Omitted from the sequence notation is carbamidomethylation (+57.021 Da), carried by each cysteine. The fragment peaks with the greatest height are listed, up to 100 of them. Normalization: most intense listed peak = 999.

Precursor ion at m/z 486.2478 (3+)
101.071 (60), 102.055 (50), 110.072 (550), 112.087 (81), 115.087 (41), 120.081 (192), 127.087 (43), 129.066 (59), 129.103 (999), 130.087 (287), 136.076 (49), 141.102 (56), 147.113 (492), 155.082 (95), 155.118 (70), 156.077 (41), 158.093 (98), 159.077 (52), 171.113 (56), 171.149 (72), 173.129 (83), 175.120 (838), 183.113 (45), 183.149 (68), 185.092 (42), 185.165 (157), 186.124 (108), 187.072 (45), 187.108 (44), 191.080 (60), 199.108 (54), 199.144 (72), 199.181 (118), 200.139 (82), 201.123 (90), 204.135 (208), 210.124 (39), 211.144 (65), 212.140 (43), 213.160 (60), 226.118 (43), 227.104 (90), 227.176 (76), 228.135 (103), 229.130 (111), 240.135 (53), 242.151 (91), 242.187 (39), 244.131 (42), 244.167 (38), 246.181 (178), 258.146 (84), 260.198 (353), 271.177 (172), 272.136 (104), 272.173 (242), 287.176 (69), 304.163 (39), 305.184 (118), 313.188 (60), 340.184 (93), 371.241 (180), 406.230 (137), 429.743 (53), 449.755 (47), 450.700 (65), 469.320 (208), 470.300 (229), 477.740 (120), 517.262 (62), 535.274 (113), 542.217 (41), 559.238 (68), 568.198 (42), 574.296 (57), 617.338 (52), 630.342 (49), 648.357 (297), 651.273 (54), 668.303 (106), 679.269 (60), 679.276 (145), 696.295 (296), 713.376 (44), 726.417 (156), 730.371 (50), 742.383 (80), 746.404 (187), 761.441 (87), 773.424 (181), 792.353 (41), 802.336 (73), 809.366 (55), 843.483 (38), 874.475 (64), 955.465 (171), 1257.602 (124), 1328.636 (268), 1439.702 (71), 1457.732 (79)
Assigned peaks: immonium E = 102.055 | immonium H = 110.072 | y1-H2O = 129.103 | y1-NH3 = 130.087 | y1 = 147.113 | b2-NH3 = 183.113 | y2-H2O = 186.124 | y2-NH3 = 187.108 | b2 = 200.139 | y2 = 204.135 | y3 = 305.184 | y4 = 406.230 | y8^2+ = 449.755 | y5-H2O = 517.262 | y5 = 535.274 | b5 = 559.238 | y6-H2O = 630.342 | y6 = 648.357 | a6 = 668.303 | b6-NH3 = 679.269 | b6 = 696.295 | y7 = 761.441 | b7-NH3 = 792.353 | y11 = 1257.602 | y12 = 1328.636
Candidate: KADEDHLLETTGK
Confidence: high
Monoisotopic mass: 1455.7205 Da
Precursor error: +0.7 ppm
Backbone bonds with an ion: 10 of 12
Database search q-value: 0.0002
Protein match: Ketol-acid reductoisomerase (NADP(+)) (ilvC, A0ABY3YYL1)
Organism: Streptomyces rimosus
Measured neutral mass: 1455.722 Da

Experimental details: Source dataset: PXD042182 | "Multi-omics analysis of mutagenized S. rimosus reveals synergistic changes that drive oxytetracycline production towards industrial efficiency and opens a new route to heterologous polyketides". This one is from Streptomyces rimosus subsp. rimosus. Sample conditions: material: cells. The enzyme used for digestion was trypsin. The instrument in this experiment was Q Exactive HF. Fragments with a clear isotope pattern were recalculated as singly charged ions.